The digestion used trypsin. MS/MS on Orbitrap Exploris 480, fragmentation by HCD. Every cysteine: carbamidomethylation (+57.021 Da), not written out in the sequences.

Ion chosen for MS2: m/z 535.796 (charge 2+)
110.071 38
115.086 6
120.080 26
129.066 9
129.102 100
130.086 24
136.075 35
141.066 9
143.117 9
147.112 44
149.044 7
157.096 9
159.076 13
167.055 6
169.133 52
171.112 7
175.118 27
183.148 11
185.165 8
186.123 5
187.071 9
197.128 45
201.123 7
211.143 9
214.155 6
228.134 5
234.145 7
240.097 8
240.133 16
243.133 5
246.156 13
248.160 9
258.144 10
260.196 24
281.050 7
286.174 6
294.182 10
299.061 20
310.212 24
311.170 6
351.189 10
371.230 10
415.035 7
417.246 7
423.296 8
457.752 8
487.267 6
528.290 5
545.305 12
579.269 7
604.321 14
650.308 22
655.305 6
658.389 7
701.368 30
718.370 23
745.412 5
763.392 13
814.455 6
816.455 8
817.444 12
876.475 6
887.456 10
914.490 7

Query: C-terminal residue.
Residue: lysine (K).

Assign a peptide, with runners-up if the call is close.
GVPVNSAADLK
Reliability: 99%
Could also be: -

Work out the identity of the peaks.
* 147.11 = y1
* 260.20 = y2
* 604.32 = y6
* 718.37 = y7
* 817.44 = y8
* 914.49 = y9
* 457.75 = y9^2
* 157.10 = b2
* 130.09 = y1-NH3
* 129.10 = a2
* 311.17 = int(PVN)

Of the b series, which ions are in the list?
b2.

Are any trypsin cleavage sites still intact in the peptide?
No.

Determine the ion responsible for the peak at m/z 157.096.
For m/z 157.096, the assignment is b2: the first 2 residues (GV), charge 1+.